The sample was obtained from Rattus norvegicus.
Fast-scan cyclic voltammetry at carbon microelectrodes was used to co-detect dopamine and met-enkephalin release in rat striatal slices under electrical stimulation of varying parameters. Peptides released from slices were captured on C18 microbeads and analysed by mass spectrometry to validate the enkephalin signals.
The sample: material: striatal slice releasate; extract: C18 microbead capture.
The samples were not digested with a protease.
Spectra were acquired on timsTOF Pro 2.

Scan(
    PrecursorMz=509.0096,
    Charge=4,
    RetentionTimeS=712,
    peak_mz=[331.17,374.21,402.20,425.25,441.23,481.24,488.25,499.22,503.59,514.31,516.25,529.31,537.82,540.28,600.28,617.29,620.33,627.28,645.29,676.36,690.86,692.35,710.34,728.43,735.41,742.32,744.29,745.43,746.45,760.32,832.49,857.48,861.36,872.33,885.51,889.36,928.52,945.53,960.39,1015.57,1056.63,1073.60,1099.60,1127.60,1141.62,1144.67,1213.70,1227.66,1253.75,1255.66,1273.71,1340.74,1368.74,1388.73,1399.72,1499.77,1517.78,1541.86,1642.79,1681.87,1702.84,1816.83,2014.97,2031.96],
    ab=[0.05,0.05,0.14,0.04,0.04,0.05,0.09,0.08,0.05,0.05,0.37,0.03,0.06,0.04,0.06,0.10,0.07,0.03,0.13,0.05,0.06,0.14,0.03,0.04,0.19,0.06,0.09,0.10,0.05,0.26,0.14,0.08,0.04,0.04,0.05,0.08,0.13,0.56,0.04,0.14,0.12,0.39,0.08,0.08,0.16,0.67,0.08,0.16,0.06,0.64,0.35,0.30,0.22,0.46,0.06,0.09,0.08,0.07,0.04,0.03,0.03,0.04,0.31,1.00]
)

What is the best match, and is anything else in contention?
RSSANEDEAKAETIRSLR (confidence 0.99)

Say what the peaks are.
b3 331.17; a4 374.21; b4 402.20; y11 3+ 425.25; a5 488.25; b5-NH3 499.22; y4-NH3 514.31; b5 516.25; a6 617.29; b6-H2O 627.28; b6 645.29; y6-NH3 728.43; b7-H2O 742.32; b7 760.32; y7-NH3 857.48; a8 861.36; b8-NH3 872.33; b8 889.36; y8-NH3 928.52; y8 945.53; b9 960.39; y9-NH3 1056.63; y9 1073.60; y10 1144.67; y11-H2O 1255.66; y11 1273.71; y12 1388.73; y13-H2O 1499.77; y13 1517.78; y15 1702.84

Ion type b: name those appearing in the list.
b3, b4, b5, b6, b7, b8 and b9.

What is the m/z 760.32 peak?
Peak at m/z 760.32, assigned b7: the first 7 residues (RSSANED), charge 1+.

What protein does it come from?
Synapsin-2 (Syn2, Q63537), residues 560 to 577.